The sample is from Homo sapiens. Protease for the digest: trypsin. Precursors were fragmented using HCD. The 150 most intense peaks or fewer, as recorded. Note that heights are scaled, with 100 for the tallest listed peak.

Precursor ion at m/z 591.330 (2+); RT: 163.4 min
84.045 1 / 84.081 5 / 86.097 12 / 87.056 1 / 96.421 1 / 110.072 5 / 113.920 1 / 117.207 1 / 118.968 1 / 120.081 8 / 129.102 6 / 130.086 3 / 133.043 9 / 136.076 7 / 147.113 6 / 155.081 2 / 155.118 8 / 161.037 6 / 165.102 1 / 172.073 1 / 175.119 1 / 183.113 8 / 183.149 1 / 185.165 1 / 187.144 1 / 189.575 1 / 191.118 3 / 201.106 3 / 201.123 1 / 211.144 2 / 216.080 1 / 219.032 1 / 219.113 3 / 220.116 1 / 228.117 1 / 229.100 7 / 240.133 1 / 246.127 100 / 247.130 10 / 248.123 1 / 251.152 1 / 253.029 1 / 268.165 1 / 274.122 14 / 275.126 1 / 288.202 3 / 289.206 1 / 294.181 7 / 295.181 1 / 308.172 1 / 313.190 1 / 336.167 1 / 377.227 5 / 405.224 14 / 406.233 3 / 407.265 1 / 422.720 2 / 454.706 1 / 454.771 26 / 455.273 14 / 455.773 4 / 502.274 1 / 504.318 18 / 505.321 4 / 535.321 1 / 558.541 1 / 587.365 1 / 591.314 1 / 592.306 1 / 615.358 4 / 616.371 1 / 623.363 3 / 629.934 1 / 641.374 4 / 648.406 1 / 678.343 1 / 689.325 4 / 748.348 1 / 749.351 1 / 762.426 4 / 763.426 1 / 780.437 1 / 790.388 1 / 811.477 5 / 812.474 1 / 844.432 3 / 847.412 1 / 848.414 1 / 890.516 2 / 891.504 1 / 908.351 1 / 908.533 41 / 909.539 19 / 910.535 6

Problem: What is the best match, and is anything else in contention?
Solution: C(cam)LPGLHPIFK
Estimated confidence: secure, 99%

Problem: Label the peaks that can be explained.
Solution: 84.081 Imm-K-NH3, 86.097 Imm-L/I, 110.072 Imm-H, 120.081 Imm-F, 129.102 y1-H2O, 130.086 y1-NH3, 133.043 a1, 147.113 y1, 155.081 int PG, 183.149 int LP-CO, 211.144 int LP, 246.127 a2, 247.130 a2 M+1, 251.152 int LH, 268.165 int LPG, 274.122 b2, 275.126 b2 M+1, 294.181 y2, 295.181 y2 M+1, 308.172 int GLH, 405.224 int PGLH, 407.265 y3, 454.771 y8++, 455.273 y8++ M+1, 455.773 y8++ M+2, 502.274 int PGLHP, 504.318 y4, 505.321 y4 M+1, 615.358 int PGLHPI, 641.374 y5, 678.343 b6, 811.477 y7, 812.474 y7 M+1, 891.504 y8-NH3, 908.533 y8, 909.539 y8 M+1, 910.535 y8 M+2

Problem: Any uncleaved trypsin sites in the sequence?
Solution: Missed sites: 0.